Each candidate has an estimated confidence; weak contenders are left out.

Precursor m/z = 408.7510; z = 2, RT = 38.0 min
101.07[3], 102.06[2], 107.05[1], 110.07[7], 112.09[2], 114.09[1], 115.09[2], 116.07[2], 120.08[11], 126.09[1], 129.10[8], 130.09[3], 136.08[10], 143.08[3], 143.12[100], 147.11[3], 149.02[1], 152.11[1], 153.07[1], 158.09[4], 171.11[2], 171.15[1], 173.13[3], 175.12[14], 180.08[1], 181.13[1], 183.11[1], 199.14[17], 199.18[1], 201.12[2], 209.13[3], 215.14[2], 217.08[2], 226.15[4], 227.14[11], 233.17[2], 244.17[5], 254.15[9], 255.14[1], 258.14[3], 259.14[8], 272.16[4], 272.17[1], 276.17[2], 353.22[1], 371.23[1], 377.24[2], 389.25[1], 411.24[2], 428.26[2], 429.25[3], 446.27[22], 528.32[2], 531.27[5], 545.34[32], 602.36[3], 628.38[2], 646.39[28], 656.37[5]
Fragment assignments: y_1 (175.12) | y_2 (276.17) | y_3 (389.25) | y_4 (446.27) | y_5 (545.34) | y_6 (646.39) | b_1 (171.11) | b_2 (272.16) | b_3 (371.23) | y_1-NH3 (158.09) | y_2-NH3 (259.14) | y_4-H2O (428.26) | y_4-NH3 (429.25) | y_5-NH3 (528.32) | y_6-H2O (628.38) | b_2-H2O (254.15) | b_3-H2O (353.22) | a_1 (143.12) | a_2 (244.17) | internal TV-CO (173.13) | internal TV-H2O (183.11) | internal TV (201.12) | internal LT (215.14) | internal TVG (258.14) | immonium R-NH3 (112.09)
Putative peptide: (cam)-LTVGLTR (probable)
Elemental formula: C35H65N11O11
Bond coverage: 6 of 6
Organism: Equus caballus
Observed mass: 815.487 Da
Order taken from the database: none

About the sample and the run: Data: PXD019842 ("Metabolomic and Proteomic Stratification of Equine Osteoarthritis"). Sample source (organism): Equus caballus. Conditions of this sample: material: synovial fluid; extract: ProteoMiner depleted. Digested with trypsin. MS/MS acquired on Q Exactive.